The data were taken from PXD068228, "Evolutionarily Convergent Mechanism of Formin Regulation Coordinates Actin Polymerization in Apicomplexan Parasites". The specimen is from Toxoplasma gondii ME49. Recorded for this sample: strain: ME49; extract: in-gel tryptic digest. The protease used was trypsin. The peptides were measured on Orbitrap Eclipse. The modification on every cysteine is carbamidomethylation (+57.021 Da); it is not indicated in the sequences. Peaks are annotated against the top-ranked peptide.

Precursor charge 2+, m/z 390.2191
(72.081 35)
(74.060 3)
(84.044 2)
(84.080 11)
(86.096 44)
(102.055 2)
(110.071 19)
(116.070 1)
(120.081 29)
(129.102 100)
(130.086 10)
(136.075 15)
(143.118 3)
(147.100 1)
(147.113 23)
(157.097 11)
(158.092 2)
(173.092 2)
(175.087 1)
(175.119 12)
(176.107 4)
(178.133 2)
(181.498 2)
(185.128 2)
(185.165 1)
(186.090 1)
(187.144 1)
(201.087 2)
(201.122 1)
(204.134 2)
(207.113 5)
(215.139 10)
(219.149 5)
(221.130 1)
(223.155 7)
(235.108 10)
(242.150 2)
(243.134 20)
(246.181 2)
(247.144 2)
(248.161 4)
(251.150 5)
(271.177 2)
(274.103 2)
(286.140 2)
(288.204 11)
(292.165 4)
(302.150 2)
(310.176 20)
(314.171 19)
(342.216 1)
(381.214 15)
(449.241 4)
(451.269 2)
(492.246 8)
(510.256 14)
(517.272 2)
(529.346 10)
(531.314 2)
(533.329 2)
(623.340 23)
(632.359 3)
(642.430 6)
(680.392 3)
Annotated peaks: 147.113 y1 +K | 310.176 y2 +Y | 381.214 y3 +A | 510.256 y4 +E | 623.340 y5 +L | 157.097 b2 +GV | 130.086 y1-NH3 | 292.165 y2-H2O | 492.246 y4-H2O | 129.102 a2 | 173.092 internal EA-CO | 201.087 internal EA | 207.113 internal AY-CO | 215.139 internal LE-CO | 235.108 internal AY | 243.134 internal LE | 314.171 internal LEA | 72.081 immonium V | 84.044 immonium E-H2O | 84.080 immonium K-NH3 | 86.096 immonium L/I | 102.055 immonium E | 136.075 immonium Y
Best match: GVLEAYK (confidence 99%)
Mods: none
Chemical formula: C36H58N8O11
Mass error: +1.5 ppm
Cleavages seen: 5 of 6
Order not shown by the fragments: G1-V2